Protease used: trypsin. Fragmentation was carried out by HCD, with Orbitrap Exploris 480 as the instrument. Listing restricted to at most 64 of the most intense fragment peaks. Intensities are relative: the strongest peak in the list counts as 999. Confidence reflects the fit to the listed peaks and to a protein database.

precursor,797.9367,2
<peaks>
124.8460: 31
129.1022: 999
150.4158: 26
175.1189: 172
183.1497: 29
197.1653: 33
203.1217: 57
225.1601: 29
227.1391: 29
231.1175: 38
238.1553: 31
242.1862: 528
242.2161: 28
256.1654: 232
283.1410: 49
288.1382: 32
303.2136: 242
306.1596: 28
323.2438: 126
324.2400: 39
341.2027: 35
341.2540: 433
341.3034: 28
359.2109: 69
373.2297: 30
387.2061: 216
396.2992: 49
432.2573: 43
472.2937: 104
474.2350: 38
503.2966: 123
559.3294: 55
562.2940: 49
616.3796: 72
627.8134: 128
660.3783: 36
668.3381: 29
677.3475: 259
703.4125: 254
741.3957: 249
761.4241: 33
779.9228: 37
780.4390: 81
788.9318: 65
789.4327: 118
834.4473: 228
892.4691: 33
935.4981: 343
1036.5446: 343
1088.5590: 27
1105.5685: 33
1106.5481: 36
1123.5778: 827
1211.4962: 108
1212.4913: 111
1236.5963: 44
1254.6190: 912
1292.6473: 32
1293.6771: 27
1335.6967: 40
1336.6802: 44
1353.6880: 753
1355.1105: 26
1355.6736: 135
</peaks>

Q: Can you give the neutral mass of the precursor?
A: From (m/z − 1.00728) × 2 we get 1593.859 Da.

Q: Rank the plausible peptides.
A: LKVMSTTMSIAEKR
Confidence: 0.99

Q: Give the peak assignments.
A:
y_11	1254.6190
y_10	1123.5778
y_12	1353.6880
b_2	242.1862
b_3	341.2540
y_8	935.4981
y_9	1036.5446
y_12 2+	677.3475
y_6	703.4125
y_13 2+	741.3957
y_2	303.2136
y_7	834.4473
y_1	175.1189
y_11 2+	627.8134
b_3-H2O	323.2438
y_4	503.2966
precursor-NH3 2+	789.4327
b_4	472.2937
y_5	616.3796
KVM internal	359.2109
precursor-H2O 2+	788.9318
VM-CO internal	203.1217
b_5	559.3294
y_10 2+	562.2940
y_11-H2O	1236.5963
y_3	432.2573
VM internal	231.1175
b_6	660.3783
y_10-NH3	1106.5481
b_7	761.4241
b_8	892.4691
y_10-H2O	1105.5685
b_12	1292.6473
y_12-H2O 2+	668.3381
b_2-NH3	225.1601

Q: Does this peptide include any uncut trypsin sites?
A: After K2 and K13; 2 in total.